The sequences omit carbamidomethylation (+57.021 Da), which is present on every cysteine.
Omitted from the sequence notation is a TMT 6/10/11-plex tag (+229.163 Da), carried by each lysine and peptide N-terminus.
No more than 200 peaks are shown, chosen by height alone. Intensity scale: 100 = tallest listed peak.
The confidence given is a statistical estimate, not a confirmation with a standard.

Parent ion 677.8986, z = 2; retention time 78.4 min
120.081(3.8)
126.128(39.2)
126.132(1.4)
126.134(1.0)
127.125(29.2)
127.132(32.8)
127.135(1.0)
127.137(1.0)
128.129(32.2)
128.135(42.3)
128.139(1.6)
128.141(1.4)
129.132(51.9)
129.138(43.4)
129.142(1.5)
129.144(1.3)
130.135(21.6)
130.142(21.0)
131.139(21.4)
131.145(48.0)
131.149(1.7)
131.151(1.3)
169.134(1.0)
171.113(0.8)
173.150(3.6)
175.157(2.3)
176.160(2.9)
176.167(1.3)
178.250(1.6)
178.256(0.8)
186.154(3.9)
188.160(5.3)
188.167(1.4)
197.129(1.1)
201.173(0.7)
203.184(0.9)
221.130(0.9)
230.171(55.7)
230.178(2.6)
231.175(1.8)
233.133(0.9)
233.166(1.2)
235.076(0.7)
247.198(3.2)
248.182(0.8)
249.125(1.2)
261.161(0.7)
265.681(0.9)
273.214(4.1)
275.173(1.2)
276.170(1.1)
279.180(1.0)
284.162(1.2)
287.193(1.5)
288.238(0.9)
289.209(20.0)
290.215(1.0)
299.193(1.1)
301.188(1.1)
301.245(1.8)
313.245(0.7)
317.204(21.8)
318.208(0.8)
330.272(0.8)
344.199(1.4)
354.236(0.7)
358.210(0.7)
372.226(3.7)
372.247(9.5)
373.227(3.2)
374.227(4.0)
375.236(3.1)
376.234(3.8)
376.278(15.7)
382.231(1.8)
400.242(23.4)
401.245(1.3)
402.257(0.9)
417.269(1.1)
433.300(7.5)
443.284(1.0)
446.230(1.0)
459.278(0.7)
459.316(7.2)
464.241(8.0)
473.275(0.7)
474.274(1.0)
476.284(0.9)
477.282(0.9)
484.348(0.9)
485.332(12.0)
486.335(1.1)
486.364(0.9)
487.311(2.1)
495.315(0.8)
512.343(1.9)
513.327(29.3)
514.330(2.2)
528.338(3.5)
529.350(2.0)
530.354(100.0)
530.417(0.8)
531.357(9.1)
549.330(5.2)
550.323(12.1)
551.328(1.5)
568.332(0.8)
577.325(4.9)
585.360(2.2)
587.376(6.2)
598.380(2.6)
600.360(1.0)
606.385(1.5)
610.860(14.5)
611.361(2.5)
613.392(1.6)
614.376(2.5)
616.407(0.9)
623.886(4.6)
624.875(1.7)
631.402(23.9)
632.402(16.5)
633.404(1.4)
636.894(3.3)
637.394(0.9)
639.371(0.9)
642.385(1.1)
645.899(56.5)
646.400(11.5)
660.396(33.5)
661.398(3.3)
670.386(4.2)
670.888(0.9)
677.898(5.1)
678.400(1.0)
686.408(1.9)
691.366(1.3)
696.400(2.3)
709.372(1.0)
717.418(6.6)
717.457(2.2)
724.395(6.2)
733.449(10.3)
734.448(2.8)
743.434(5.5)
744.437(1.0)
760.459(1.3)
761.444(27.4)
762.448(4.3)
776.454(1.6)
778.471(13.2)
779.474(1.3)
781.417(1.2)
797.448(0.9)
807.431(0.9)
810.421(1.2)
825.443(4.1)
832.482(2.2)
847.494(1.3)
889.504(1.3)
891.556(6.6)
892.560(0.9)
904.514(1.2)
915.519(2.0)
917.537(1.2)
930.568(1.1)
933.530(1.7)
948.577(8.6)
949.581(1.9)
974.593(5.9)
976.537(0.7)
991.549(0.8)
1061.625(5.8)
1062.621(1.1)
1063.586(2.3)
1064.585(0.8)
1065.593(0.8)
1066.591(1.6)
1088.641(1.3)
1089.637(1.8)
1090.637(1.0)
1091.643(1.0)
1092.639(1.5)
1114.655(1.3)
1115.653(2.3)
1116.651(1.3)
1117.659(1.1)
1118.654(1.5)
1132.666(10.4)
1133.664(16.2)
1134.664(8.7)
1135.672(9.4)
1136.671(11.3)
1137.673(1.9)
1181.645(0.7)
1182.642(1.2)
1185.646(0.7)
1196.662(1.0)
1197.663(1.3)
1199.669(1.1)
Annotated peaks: 376.28 y1, 433.30 y2, 530.35 y3, 631.40 y4, 778.47 y5, 891.56 y6, 317.20 b1, 464.24 b2, 577.33 b3, 724.40 b4, 825.44 b5, 512.34 y3-H2O, 513.33 y3-NH3, 613.39 y4-H2O, 614.38 y4-NH3, 760.46 y5-H2O, 761.44 y5-NH3, 974.59 y7-CH4SO, 400.24 b2-CH4SO, 446.23 b2-H2O, 660.40 b4-CH4SO, 807.43 b5-H2O, 915.52 b7-CH4SO, 289.21 a1, 549.33 a3, 696.40 a4, 797.45 a5, 645.90 precursor-CH4SO 2+, 677.90 precursor 2+, 221.13 int FT-CO, 233.17 int LF-CO, 249.13 int FT, 261.16 int LF, 120.08 immonium F, 230.17 whole tag, 126.13 tag reporter, 126.13 tag reporter, 126.13 tag reporter, 127.13 tag reporter, 127.13 tag reporter, 127.14 tag reporter, 127.14 tag reporter, 128.13 tag reporter, 128.14 tag reporter, 128.14 tag reporter, 128.14 tag reporter, 129.13 tag reporter, 129.14 tag reporter, 129.14 tag reporter, 129.14 tag reporter, 130.14 tag reporter, 130.14 tag reporter, 131.14 tag reporter, 131.15 tag reporter, 131.15 tag reporter, 131.15 tag reporter, 231.18 whole tag 13C, 290.22 a1 13C, 318.21 b1 13C, 401.25 b2-CH4SO 13C, 514.33 y3-NH3 13C, 531.36 y3 13C, 632.40 y4 13C, 633.40 y4 13C2, 646.40 precursor-CH4SO 2+ 13C, 661.40 b4-CH4SO 13C, 678.40 precursor 2+ 13C, 762.45 y5-NH3 13C, 779.47 y5 13C, 892.56 y6 13C
Peptide: SM(ox)LFTPGK (confidence 0.99)
Calculated mass: 1353.7732 Da
Precursor error: +7.0 ppm
Bond coverage: 7 of 7
Protein's organism: Desulfitobacterium hafniense
Neutral mass: 1353.783 Da
Cleavage: one end was not made by the enzyme

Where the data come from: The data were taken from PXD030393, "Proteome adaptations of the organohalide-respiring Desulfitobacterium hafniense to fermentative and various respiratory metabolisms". The sample was prepared from Desulfitobacterium hafniense DCB-2. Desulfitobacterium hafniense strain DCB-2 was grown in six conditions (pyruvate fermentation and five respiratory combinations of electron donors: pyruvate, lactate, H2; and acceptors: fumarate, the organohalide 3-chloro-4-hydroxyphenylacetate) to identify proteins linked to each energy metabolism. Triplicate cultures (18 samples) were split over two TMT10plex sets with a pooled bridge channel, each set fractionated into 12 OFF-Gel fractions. Sample details: strain: DCB-2; material: cells; extract: OFF-Gel peptide fraction; fraction: 12. Protease used: trypsin. MS2 spectra: HCD, acquired on Orbitrap Fusion Lumos.